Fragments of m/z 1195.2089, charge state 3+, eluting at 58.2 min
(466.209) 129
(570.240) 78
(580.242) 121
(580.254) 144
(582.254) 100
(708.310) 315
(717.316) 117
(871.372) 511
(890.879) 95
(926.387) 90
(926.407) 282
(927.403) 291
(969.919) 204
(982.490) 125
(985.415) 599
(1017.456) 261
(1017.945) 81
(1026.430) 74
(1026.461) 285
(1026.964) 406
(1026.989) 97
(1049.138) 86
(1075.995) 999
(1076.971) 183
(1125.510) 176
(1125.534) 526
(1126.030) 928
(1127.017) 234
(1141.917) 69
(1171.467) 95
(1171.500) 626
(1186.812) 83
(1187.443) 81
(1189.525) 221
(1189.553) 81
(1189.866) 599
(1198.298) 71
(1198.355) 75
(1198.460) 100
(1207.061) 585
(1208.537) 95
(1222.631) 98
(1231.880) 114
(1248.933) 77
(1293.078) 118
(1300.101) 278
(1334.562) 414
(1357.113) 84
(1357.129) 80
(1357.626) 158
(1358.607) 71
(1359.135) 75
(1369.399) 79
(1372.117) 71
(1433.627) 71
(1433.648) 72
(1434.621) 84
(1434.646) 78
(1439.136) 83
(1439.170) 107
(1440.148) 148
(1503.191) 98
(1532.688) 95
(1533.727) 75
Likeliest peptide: MYFLTAHHCGMGTASTAASIVVYWNYQNSTCR (confidence 90%)
Mods: none; Formula: C157H231N43O46S4; Calculated monoisotopic mass: 3582.5941 Da; Precursor error: +3.0 ppm; Share of listed intensity explained: 70%; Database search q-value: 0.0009; From protein: Protease 1 (P15636); Position in protein: 255-286; Residues whose order the peaks leave open: M1-A17, S29-R32
Fragment assignments:
- 466.209: y4
- 580.254: y5
- 708.310: y6
- 871.372: y7
- 985.415: y8
- 1171.500: y9
- 1334.562: y10
- 1433.627: y11
- 717.316: y11^2+
- 1532.688: y12
- 890.879: b17^2+
- 926.407: b18^2+
- 969.919: b19^2+
- 1026.461: b20^2+
- 1075.995: b21^2+
- 1125.534: b22^2+
- 1207.061: b23^2+
- 1300.101: b24^2+
- 1357.129: b25^2+
- 1017.456: b20-H2O^2+
- 1189.525: precursor-NH3^3+
- 1026.964: b20^2+ isotope
- 1126.030: b22^2+ isotope
- 1189.866: precursor-NH3^3+ isotope
- 1357.626: b25^2+ isotope
- 1434.621: y11 isotope

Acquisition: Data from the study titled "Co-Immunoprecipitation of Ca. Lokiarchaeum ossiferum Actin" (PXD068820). Sample species: Candidatus Lokiarchaeum ossiferum. Conditions of this sample: material: formaldehyde-crosslinked cell lysate; treatment: anti-Lokiactin antibody pull-down; extract: immunoprecipitation, on-bead digest. Digestion protease: trypsin. MS/MS acquired on timsTOF HT.